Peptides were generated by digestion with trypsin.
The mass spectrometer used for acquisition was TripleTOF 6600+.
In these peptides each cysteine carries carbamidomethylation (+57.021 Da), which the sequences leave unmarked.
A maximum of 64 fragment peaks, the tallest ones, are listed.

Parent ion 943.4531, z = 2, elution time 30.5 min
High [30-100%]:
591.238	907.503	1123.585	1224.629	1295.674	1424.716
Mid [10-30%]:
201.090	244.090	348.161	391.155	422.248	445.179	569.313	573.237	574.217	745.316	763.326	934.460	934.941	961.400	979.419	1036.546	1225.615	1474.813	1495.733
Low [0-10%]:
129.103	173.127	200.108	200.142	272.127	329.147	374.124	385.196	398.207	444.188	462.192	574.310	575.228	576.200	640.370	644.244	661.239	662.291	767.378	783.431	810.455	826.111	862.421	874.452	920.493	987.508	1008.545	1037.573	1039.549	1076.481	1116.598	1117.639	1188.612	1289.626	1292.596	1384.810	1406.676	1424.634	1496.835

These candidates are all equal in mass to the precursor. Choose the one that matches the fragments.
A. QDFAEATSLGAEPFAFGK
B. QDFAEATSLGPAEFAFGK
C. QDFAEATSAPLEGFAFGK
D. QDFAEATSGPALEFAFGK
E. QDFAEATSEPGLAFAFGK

QDFAEATSEPGLAFAFGK, labeled E.

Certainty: 0.99
Peak assignments: [(907.50, "y9"), (1295.67, "y13"), (1123.59, "y11"), (1224.63, "y12"), (591.24, "b5"), (1424.72, "y14"), (391.16, "b3"), (763.33, "b7"), (1495.73, "y15"), (422.25, "y4"), (445.18, "b4-NH3"), (934.46, "prec-H2O++"), (1036.55, "y10"), (244.09, "b2"), (745.32, "b7-H2O"), (934.94, "prec-NH3++"), (569.31, "y5"), (573.24, "b5-H2O"), (574.22, "b5-NH3"), (961.40, "b9-H2O"), (979.42, "b9"), (129.10, "y1-H2O"), (272.13, "int AEA"), (444.19, "b4-H2O"), (462.19, "b4"), (662.29, "b6"), (810.46, "y8"), (1406.68, "y14-H2O")]